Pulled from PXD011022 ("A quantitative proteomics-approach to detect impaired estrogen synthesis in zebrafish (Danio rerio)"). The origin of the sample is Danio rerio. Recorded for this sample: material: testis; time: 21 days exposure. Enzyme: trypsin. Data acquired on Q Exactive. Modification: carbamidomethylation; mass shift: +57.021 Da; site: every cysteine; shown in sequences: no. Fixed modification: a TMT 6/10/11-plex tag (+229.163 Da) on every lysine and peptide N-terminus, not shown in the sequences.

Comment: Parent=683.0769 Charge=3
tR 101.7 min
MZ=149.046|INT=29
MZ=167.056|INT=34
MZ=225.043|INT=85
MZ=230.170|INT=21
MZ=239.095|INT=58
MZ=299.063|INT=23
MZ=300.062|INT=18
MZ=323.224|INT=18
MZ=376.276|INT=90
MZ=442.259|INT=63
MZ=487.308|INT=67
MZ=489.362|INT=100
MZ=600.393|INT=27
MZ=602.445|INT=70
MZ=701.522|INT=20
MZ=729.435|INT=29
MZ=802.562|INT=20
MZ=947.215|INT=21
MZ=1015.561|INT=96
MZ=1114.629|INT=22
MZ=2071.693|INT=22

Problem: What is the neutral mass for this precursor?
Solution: The calculation (m/z − 1.00728) × 3 returns 2046.209 Da.

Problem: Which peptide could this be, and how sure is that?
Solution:
#1 SLGIETAGGVMTVLIK: near certain

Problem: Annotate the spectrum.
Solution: 489.36 -> y2, 1015.56 -> b9, 376.28 -> y1, 602.45 -> y3, 487.31 -> b3, 729.44 -> b5, 600.39 -> b4, 1114.63 -> b10, 230.17 -> tag ion, 802.56 -> y5

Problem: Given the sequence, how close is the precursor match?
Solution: Using the theoretical m/z of 683.0794, one obtains an error of -3.7 ppm.

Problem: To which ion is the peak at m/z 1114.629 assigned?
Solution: At m/z 1114.629: b10, corresponding to the first 10 residues (SLGIETAGGV), charge 1+.

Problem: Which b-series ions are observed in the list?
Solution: b3, b4, b5, b9 and b10.

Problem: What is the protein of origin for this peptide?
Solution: Heat shock cognate 71 kDa protein (hspa8, Q90473), residues 400 to 415 (not unique: other genes encoding it, 1).